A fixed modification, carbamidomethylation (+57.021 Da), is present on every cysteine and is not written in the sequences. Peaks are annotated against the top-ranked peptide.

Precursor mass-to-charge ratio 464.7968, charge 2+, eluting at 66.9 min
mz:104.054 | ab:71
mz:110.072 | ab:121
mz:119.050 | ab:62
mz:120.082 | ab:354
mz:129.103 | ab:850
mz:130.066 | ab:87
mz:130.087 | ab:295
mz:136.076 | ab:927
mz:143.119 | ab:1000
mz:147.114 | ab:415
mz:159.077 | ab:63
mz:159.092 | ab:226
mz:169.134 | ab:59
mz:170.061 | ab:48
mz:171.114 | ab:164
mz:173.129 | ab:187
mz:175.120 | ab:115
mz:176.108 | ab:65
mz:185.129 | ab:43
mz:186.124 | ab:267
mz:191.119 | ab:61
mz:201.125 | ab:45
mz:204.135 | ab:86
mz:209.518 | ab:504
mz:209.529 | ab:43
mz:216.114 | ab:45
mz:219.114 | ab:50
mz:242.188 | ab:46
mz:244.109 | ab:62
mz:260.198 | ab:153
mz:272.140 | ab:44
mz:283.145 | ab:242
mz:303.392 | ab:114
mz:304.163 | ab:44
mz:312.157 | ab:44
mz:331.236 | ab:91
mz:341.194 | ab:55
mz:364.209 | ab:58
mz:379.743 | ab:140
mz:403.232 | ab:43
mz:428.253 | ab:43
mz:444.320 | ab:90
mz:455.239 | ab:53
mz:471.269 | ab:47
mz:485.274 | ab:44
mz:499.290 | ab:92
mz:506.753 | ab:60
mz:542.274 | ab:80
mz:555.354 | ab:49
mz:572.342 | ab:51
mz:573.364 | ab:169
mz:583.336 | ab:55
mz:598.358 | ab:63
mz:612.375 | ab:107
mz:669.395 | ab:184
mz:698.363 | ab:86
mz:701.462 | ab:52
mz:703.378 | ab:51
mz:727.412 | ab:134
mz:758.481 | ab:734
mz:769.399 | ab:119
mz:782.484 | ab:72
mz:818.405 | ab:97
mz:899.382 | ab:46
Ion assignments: 143.12 -> a2; 129.10 -> y1-H2O; 758.48 -> y7; 147.11 -> y1; 130.09 -> y1-NH3; 669.40 -> b7; 573.36 -> y5; 171.11 -> b2; 260.20 -> y2; 379.74 -> y7++; 331.24 -> y3; 444.32 -> y4; 782.48 -> b8; 598.36 -> b6; 701.46 -> y6; 555.35 -> y5-H2O; 242.19 -> y2-H2O; 485.27 -> b5; 428.25 -> internal-IGKE
Suggested sequence: GIGKEIALK
ID confidence: high
Could also be: -
Calculated monoisotopic mass: 927.5753 Da; Precursor mass error: +4.0 ppm; Backbone bonds with an ion: 7 of 8; Precursor neutral mass: 927.579 Da
Further peaks fit a co-eluting peptide: YFAGWADKNHGK, charge 3, m/z 465.23; its peaks: 204.14 -> y2; 341.19 -> y3; 455.24 -> y4; 583.34 -> y5; 698.36 -> y6; 769.40 -> y7

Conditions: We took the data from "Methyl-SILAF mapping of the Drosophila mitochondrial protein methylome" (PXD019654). Material from Drosophila melanogaster was analysed. The protease used was trypsin. Ion dissociation was performed by HCD.